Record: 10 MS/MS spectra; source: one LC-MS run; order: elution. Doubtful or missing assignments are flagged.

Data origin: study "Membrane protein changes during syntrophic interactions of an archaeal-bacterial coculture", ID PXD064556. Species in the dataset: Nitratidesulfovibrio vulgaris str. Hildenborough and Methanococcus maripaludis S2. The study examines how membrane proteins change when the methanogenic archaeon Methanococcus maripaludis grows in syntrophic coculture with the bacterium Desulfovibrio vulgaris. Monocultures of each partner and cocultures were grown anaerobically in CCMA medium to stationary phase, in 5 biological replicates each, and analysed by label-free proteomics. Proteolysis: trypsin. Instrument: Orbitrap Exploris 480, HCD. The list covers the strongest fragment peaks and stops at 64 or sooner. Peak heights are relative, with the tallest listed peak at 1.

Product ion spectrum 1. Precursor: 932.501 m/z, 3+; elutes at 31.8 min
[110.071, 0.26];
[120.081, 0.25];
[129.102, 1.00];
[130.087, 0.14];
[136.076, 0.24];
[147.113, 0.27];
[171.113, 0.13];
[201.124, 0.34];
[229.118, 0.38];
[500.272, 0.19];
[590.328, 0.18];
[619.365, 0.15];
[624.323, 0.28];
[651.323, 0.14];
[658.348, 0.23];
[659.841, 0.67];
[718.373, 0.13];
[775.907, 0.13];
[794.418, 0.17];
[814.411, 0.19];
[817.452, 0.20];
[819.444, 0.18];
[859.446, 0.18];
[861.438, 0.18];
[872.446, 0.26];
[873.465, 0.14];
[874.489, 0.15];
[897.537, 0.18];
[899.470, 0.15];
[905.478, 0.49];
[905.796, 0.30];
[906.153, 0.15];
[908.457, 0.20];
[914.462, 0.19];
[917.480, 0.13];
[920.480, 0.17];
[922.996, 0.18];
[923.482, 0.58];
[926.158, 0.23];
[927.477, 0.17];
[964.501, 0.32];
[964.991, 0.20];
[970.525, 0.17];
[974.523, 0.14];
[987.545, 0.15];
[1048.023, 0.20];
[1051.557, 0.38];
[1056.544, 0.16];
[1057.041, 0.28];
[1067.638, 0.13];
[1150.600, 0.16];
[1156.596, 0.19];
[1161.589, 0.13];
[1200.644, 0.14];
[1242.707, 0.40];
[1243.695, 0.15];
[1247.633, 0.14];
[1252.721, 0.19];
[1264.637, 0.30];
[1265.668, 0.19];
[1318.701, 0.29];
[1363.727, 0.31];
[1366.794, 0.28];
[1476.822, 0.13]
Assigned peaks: 129.102 is y1-H2O; 130.087 is y1-NH3; 136.076 is imm. Y; 147.113 is y1; 590.328 is b5; 624.323 is b11 2+; 651.323 is b12-NH3 2+; 659.841 is b12 2+; 814.411 is b15-NH3 2+; 817.452 is b7; 926.158 is precursor-H2O 3+; 964.501 is y8; 987.545 is y9-CH4SO; 1051.557 is y9; 1150.600 is y10; 1247.633 is b11; 1264.637 is y11; 1318.701 is b12; 1363.727 is y12; 1476.822 is y13
Top candidate: KYNALQVTTNNAIVNVSTM[Oxidation]VNDLKK via the M+1 peak
Match confidence: 0.90

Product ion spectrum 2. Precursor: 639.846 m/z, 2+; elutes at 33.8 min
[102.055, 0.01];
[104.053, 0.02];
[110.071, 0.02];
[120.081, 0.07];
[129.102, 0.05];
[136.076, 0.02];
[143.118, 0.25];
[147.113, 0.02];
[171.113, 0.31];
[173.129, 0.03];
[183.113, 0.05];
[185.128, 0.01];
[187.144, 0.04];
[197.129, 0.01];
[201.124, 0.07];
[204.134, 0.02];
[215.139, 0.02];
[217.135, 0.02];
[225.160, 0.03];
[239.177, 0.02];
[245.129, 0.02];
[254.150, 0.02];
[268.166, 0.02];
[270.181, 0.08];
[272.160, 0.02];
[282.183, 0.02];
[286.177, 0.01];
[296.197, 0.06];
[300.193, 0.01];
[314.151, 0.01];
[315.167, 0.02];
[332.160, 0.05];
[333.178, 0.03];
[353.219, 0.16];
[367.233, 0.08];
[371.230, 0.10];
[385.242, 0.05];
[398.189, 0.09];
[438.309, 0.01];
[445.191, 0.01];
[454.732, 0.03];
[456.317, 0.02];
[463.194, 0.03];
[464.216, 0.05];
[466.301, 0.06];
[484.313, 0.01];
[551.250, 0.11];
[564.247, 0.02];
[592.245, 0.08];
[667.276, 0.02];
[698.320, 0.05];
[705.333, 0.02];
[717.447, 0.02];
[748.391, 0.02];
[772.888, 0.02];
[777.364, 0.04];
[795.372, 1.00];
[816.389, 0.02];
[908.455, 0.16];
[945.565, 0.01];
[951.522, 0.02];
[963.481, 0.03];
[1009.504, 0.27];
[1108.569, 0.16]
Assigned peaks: 102.055 is imm. E; 104.053 is imm. M; 120.081 is imm. F; 129.102 is y1-H2O; 143.118 is a2; 147.113 is y1; 171.113 is b2; 173.129 is int. VT-CO; 183.113 is int. VT-H2O; 187.144 is int. TL-CO; 197.129 is int. TL-H2O; 201.124 is int. VT; 204.134 is y2; 215.139 is int. TL; 217.135 is int. PF-CO; 245.129 is int. PF; 270.181 is b3; 282.183 is int. VVT-H2O; 300.193 is int. VVT; 314.151 is int. PFS-H2O; 315.167 is y3-H2O; 332.160 is int. PFS; 333.178 is y3; 353.219 is b4-H2O; 371.230 is b4; 398.189 is y7 2+; 454.732 is y8 2+; 456.317 is a5; 464.216 is y4; 466.301 is b5-H2O; 484.313 is b5; 551.250 is y5; 592.245 is int. PFSME; 698.320 is y6; 777.364 is y7-H2O; 795.372 is y7; 908.455 is y8; 1009.504 is y9; 1108.569 is y10
Top candidate: AVVTLPFSMEGK
Match confidence: 0.99

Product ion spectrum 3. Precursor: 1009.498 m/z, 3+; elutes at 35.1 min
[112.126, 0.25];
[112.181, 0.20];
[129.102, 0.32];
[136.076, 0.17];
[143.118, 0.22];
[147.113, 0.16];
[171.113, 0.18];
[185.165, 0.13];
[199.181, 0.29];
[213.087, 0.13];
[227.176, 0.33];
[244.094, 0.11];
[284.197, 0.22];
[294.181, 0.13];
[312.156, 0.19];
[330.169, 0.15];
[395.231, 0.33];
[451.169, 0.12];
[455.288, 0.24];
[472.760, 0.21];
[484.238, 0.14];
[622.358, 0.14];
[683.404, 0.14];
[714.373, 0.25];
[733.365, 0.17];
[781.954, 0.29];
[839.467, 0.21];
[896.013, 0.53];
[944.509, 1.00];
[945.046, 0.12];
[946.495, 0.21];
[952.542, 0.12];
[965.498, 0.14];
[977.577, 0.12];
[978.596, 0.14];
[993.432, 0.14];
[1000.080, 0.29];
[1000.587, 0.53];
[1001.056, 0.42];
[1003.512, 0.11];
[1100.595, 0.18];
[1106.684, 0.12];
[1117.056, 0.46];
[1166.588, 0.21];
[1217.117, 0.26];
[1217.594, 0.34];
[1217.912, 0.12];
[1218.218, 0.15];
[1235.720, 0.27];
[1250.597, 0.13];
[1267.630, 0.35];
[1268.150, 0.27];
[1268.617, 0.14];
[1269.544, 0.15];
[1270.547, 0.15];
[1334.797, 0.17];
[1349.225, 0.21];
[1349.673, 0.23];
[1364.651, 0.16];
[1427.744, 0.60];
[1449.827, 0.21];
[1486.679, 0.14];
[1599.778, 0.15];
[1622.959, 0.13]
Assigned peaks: 136.076 is imm. Y; 213.087 is b2-H2O; 312.156 is b3-H2O; 330.169 is b3; 472.760 is y8 2+; 714.373 is y13 2+; 944.509 is y8; 1003.512 is precursor-H2O 3+; 1100.595 is y10; 1117.056 is y21 2+; 1166.588 is y22 2+; 1217.117 is y23 2+; 1267.630 is y24 2+; 1427.744 is y13; 1486.679 is b14; 1599.778 is b15
Top candidate: ETVYTTVSTDNPGVIPTEGVPELTTEVR with a sodium ion in place of a proton (+21.982 Da); the site is not settled
Match confidence: 0.40

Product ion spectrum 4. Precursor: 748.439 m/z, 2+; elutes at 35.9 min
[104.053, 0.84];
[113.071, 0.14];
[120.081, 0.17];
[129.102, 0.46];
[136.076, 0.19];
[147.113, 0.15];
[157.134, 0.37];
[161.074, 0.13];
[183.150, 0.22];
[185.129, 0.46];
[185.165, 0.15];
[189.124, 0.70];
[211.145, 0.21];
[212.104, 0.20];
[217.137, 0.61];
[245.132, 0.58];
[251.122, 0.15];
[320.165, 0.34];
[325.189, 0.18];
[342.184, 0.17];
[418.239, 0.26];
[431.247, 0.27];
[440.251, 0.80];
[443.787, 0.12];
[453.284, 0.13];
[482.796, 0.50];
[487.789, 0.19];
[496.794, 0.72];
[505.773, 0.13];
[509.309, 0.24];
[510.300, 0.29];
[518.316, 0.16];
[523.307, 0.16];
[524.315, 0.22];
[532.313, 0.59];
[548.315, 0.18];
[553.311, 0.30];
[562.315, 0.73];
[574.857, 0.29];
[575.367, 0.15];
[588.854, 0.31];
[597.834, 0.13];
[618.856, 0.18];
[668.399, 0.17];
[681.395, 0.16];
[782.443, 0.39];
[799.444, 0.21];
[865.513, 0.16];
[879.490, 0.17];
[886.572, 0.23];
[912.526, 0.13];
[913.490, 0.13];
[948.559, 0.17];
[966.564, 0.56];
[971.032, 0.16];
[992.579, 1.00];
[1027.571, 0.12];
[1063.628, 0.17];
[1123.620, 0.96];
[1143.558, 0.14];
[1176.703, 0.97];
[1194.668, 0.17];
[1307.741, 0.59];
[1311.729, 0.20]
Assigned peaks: 104.053 is imm. M; 157.134 is a2; 185.129 is b2; 189.124 is y2; 320.165 is y3; 325.189 is int. PNL; 342.184 is int. PIM; 453.284 is int. PNLK; 509.309 is b5; 523.307 is b10-H2O 2+; 532.313 is b10 2+; 588.854 is b11 2+; 681.395 is int. PNLKLD; 865.513 is b8; 948.559 is b9-H2O; 966.564 is b9; 1176.703 is b11; 1307.741 is b12; 1311.729 is y12
Top candidate: IAPNLKLDTPIMIG
Match confidence: 0.99

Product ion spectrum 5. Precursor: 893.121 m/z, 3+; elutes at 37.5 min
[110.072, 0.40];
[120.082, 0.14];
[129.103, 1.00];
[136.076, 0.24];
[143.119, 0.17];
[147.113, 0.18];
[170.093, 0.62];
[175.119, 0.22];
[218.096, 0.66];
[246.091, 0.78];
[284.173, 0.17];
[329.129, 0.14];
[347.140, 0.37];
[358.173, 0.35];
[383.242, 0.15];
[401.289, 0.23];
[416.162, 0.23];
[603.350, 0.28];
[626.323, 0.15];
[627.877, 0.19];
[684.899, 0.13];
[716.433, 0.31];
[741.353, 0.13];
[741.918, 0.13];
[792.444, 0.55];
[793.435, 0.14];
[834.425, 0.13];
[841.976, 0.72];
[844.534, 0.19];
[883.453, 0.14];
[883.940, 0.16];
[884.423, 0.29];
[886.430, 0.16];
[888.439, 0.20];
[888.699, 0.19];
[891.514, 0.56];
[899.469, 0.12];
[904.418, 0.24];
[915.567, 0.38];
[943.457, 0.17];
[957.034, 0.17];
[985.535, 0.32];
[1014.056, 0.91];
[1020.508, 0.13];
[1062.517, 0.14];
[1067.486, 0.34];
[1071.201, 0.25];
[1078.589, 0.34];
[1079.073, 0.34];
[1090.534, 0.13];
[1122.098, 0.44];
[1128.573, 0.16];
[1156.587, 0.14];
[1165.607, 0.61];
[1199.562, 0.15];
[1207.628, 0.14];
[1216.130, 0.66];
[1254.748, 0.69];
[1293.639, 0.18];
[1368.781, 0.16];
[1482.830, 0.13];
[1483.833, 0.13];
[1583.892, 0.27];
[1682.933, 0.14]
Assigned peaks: 175.119 is y1; 218.096 is a2; 246.091 is b2; 329.129 is b3-H2O; 347.140 is b3; 401.289 is y3; 416.162 is b4-H2O; 603.350 is y5; 627.877 is y11 2+; 684.899 is y12 2+; 716.433 is y6; 741.918 is y13 2+; 792.444 is y14 2+; 841.976 is y15 2+; 844.534 is y7; 891.514 is y16 2+; 915.567 is y8; 957.034 is y17 2+; 985.535 is y18 2+; 1014.056 is y19 2+; 1078.589 is y20 2+; 1122.098 is y21 2+; 1165.607 is y22 2+; 1207.628 is y23-NH3 2+; 1216.130 is y23 2+; 1254.748 is y11; 1368.781 is y12; 1482.830 is y13; 1483.833 is y13 M+1; 1583.892 is y14; 1682.933 is y15
Top candidate: NMTSSEGGMVVTNNPEIAKISDLIR via the M+1 peak
Match confidence: 0.99

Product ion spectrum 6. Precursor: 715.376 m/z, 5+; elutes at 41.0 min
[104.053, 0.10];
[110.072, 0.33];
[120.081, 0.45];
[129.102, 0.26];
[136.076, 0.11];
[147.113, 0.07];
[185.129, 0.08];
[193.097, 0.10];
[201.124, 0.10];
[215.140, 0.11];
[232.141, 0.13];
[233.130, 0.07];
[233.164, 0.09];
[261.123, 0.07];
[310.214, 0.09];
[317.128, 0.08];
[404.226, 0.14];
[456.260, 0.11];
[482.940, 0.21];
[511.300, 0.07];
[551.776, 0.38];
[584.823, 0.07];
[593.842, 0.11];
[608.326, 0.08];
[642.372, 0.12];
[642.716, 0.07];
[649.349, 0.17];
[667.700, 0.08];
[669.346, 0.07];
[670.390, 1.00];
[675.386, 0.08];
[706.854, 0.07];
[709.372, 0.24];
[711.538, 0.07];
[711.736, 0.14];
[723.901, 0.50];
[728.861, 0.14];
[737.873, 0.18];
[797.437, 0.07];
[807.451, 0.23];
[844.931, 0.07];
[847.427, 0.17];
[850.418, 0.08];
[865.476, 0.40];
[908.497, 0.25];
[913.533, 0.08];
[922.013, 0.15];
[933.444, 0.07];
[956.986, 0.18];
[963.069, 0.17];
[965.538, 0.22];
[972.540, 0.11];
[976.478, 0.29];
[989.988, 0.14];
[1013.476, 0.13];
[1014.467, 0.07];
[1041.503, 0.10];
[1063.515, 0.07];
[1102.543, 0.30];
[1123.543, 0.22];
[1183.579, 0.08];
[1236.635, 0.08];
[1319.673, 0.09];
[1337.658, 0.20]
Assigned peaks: 110.072 is imm. H; 120.081 is imm. F; 136.076 is imm. Y; 233.130 is y4-NH3 2+; 233.164 is a2; 482.940 is y13 3+; 593.842 is y11 2+; 675.386 is y12 2+; 723.901 is y13 2+; 797.437 is y14 2+; 989.988 is b17 2+; 1063.515 is b18 2+
Top candidate: IFEAEHDSRDKFFITAAFPYLNGVLHAGHLR via the M+1 peak
Match confidence: 0.60

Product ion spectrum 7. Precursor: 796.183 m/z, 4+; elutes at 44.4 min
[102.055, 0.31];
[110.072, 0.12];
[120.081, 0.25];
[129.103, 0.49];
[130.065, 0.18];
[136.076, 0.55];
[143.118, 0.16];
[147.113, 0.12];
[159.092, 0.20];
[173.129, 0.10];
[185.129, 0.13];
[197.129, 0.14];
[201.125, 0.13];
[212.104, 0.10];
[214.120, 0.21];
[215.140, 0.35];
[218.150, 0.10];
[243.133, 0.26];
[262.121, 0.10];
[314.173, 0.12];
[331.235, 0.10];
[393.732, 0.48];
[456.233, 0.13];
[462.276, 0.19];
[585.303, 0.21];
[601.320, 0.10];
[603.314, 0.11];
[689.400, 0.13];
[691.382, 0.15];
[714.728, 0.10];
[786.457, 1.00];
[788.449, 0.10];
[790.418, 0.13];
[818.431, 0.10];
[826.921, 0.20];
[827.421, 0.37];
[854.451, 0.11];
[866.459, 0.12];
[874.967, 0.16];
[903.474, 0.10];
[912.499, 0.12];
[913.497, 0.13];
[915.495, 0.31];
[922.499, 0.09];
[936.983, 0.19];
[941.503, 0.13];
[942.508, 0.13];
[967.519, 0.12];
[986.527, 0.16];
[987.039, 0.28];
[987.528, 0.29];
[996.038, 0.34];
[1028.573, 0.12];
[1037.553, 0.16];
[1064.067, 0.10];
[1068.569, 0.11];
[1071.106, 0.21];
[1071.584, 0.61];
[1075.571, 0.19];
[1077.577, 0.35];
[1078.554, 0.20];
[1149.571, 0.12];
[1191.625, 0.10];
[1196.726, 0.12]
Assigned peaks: 102.055 is a1; 110.072 is imm. H; 120.081 is imm. F; 129.103 is y1-H2O; 136.076 is imm. Y; 147.113 is y1; 185.129 is int. IA; 197.129 is int. VP; 201.125 is y2-NH3; 212.104 is int. PN; 214.120 is int. NV; 215.140 is a2; 218.150 is y2; 243.133 is b2; 262.121 is int. FN; 331.235 is y3; 393.732 is y7 2+; 462.276 is y4; 585.303 is b5-H2O; 601.320 is b10 2+; 603.314 is b5; 689.400 is y6; 691.382 is int. PTHLIE; 786.457 is y7; 818.431 is b14 2+; 827.421 is b7-H2O; 866.459 is b15-NH3 2+; 874.967 is b15 2+; 915.495 is y8; 922.499 is b16-H2O 2+; 941.503 is y16 2+; 987.039 is b17-H2O 2+; 987.528 is b17-NH3 2+; 996.038 is b17 2+; 1028.573 is y9; 1068.569 is b18-H2O 2+; 1077.577 is b18 2+; 1191.625 is y10
Top candidate: ELFNVLEKNNVPTHLIEYIEPNIMIAK
Match confidence: 0.99

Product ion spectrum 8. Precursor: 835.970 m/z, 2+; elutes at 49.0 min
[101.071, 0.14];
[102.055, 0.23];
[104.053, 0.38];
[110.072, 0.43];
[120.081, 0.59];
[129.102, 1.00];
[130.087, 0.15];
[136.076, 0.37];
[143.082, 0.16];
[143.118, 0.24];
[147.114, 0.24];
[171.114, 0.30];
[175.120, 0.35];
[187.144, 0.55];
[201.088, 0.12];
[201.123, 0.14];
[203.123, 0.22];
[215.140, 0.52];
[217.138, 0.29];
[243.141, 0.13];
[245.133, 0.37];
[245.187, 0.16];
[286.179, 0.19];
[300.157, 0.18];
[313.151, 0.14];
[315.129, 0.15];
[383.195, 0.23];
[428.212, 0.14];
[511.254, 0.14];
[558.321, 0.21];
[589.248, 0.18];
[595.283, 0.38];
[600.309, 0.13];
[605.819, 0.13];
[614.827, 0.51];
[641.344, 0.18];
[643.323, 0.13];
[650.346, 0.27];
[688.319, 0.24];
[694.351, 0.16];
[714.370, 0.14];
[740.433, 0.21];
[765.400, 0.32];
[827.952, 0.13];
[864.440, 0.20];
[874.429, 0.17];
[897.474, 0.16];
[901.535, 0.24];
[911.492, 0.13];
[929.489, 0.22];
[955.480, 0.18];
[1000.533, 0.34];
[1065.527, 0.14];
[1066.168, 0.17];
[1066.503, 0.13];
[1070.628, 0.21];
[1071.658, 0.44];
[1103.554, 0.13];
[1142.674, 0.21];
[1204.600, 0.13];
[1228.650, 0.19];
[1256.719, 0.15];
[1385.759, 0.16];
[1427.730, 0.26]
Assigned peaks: no ion series assigned
Top candidate: no peptide assigned

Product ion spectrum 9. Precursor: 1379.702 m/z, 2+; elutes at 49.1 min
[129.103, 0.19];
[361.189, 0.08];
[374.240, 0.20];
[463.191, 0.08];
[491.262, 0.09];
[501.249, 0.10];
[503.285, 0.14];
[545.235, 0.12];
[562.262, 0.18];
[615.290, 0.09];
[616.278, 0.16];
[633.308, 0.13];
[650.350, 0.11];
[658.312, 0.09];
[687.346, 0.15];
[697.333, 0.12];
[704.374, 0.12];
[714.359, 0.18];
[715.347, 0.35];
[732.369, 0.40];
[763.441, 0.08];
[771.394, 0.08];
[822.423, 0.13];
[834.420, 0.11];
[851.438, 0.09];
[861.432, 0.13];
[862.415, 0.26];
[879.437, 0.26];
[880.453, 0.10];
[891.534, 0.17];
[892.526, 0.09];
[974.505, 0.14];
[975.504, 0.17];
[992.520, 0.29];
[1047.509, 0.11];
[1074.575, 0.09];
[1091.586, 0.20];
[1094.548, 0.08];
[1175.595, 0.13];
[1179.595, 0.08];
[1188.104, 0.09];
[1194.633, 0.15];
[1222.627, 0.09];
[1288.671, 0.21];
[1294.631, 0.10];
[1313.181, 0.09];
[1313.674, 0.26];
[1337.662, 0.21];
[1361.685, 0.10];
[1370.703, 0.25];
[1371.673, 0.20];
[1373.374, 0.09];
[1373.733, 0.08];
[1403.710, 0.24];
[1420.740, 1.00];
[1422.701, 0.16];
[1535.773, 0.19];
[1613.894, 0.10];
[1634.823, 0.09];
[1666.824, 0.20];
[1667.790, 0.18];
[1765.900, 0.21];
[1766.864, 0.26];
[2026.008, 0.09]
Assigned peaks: 361.189 is int. FNV; 374.240 is y3; 501.249 is b6-H2O; 503.285 is y4; 615.290 is b7-H2O; 616.278 is b7-NH3; 633.308 is b7; 650.350 is y5; 704.374 is a8; 714.359 is b8-H2O; 715.347 is b8-NH3; 732.369 is b8; 763.441 is y6; 861.432 is b9-H2O; 862.415 is b9-NH3; 879.437 is b9; 891.534 is y7; 974.505 is b10-H2O; 975.504 is b10-NH3; 992.520 is b10; 1074.575 is b11-NH3; 1091.586 is b11; 1194.633 is y10; 1222.627 is b12; 1313.181 is b24 2+; 1313.674 is b24 2+ M+1; 1337.662 is b13; 1370.703 is precursor-NH3 2+; 1403.710 is y12-NH3; 1420.740 is y12; 1535.773 is y13; 1666.824 is y14; 1765.900 is y15; 2026.008 is y17
Top candidate: GIGSGFNVFIVMDPESTDKLFEKLN via the M+1 peak
Match confidence: 0.99

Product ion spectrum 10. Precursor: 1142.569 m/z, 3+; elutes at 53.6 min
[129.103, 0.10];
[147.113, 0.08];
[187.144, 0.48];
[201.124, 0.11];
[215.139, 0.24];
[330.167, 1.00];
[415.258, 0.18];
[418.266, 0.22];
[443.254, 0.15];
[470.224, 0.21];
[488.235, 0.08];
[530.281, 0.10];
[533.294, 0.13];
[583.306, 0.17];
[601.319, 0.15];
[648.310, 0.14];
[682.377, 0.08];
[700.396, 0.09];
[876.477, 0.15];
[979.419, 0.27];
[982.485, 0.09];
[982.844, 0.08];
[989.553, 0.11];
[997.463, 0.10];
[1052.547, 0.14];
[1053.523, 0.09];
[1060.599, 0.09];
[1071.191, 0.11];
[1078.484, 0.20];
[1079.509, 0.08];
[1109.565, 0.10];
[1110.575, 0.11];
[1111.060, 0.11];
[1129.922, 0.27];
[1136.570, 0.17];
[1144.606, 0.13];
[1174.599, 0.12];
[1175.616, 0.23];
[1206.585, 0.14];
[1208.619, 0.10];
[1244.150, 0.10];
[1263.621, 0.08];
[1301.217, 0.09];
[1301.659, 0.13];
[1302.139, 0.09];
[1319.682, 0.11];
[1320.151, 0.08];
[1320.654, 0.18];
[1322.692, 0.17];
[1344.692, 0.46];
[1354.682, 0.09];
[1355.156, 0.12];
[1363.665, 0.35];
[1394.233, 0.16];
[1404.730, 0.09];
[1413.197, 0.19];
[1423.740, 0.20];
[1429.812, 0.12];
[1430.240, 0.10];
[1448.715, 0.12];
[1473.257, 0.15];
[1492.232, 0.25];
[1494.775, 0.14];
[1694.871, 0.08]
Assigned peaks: no ion series assigned
Top candidate: no reliable match